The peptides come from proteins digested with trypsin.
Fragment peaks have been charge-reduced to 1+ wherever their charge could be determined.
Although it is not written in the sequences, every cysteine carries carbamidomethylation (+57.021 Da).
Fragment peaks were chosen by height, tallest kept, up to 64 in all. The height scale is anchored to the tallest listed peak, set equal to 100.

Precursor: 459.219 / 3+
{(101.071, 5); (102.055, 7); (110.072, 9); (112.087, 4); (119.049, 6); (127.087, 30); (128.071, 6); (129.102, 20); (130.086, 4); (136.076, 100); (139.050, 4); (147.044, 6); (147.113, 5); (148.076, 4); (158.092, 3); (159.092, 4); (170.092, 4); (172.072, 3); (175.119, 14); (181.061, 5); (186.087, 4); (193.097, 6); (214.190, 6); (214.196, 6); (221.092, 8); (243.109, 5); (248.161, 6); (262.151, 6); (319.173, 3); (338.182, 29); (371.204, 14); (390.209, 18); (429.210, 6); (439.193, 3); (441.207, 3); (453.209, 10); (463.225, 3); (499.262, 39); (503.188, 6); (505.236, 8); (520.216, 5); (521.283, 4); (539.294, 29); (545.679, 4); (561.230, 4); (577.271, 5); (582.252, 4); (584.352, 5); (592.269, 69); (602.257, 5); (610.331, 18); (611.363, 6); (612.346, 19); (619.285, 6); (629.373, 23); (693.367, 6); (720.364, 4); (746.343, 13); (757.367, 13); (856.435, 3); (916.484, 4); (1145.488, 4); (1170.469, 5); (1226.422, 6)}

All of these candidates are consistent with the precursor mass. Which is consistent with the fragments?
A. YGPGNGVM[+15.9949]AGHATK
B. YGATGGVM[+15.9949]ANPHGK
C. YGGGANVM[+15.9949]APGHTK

C, peptide YGGGANVM[+15.9949]APGHTK. How many b and y ions match? 3 for A, 2 for B and 9 for C.

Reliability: 0.99
What each peak is: 147.113 y1, 248.161 y2, 539.294 y5, 610.331 y6, 757.367 y7, 856.435 y8, 221.092 b2, 520.216 b6, 619.285 b7, 129.102 y1-18, 130.086 y1-17, 521.283 y5-18, 693.367 y7-64, 503.188 b6-17, 602.257 b7-17, 193.097 a2, 172.072 int. GGG, 186.087 int. GGA, 243.109 int. GAN, 110.072 imm H, 136.076 imm Y